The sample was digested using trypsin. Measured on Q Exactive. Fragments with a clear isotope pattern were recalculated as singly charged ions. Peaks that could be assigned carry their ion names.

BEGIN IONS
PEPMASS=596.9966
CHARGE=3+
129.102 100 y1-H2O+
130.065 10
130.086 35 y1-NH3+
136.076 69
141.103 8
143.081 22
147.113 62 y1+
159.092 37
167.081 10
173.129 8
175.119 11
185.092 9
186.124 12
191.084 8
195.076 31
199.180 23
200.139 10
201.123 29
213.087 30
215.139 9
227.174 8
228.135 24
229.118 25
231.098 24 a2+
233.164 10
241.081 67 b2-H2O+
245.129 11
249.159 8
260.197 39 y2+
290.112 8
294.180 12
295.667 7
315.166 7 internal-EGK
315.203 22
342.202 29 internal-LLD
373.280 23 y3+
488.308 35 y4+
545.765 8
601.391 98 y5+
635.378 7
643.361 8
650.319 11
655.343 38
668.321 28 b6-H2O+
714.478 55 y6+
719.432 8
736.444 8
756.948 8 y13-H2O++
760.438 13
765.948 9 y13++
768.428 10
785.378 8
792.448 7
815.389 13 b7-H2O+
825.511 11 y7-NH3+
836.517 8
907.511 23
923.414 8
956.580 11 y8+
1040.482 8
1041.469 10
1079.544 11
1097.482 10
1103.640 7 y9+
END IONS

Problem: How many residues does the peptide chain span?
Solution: 15 residues in total.

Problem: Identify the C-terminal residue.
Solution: Lysine (K).

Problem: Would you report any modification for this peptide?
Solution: No, none.

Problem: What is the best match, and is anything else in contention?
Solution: EEEGKLFNQLLDILK
Estimated probability: 0.99